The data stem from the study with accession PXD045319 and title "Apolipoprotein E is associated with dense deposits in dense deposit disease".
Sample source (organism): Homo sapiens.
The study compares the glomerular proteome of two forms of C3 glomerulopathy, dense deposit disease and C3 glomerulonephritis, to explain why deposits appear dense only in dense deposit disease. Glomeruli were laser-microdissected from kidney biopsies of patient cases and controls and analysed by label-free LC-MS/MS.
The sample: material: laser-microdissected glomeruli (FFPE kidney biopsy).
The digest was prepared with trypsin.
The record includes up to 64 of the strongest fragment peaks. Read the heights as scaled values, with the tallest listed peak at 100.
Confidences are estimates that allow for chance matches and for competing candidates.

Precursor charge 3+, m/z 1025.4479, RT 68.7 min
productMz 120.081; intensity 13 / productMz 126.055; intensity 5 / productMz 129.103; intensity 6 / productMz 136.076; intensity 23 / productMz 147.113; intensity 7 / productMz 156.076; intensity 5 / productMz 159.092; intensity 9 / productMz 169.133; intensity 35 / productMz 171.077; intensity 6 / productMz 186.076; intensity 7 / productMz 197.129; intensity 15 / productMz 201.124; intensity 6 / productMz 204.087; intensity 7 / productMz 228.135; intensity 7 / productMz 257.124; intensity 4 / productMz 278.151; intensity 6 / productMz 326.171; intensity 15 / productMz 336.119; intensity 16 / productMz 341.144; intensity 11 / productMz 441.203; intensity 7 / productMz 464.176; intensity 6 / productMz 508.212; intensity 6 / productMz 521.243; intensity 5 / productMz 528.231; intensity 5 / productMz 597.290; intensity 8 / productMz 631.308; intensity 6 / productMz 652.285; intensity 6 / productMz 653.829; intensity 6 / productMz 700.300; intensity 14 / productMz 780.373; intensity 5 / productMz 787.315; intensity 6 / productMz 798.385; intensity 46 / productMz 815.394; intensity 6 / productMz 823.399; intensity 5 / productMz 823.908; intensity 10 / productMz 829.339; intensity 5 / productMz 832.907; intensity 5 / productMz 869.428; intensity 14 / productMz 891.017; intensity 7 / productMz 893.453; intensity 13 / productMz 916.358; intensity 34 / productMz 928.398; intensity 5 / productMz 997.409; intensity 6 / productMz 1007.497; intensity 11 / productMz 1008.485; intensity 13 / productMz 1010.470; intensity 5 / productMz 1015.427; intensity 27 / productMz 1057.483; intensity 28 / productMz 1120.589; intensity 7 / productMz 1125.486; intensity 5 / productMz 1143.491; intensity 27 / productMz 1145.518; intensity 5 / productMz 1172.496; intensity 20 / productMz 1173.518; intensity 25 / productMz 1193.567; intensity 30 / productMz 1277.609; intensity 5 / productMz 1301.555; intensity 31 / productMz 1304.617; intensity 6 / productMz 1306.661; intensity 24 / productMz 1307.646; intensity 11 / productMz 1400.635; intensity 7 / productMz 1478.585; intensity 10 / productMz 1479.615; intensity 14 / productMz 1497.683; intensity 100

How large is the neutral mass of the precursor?
From (m/z − 1.00728) × 3 we get 3073.322 Da.

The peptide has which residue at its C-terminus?
That is lysine (K).

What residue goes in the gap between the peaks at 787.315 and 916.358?
Gap 129.043: glutamate (E), residue mass 129.043.

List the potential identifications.
1) SPVDESGDEVQYGDVPVEN[+0.9840]GMAPFFEMK: high

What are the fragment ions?
147.113 (y1); 278.151 (y2); 798.385 (y6); 869.428 (y7); 1057.483 (y9); 1172.496 (y10); 1301.555 (y11); 1400.635 (y12); 1497.683 (y13); 528.231 (b5); 787.315 (b8); 916.358 (b9); 1015.427 (b10); 1143.491 (b11); 1478.585 (b14); 129.103 (y1-H2O); 780.373 (y6-H2O); 997.409 (b10-H2O); 1125.486 (b11-H2O); 169.133 (int PV-CO); 197.129 (int PV); 228.135 (int VQ); 326.171 (int PVE); 336.119 (int YGD); 464.176 (int QYGD); 521.243 (int PFFE); 652.285 (int PFFEM); 120.081 (imm(F)); 136.076 (imm(Y))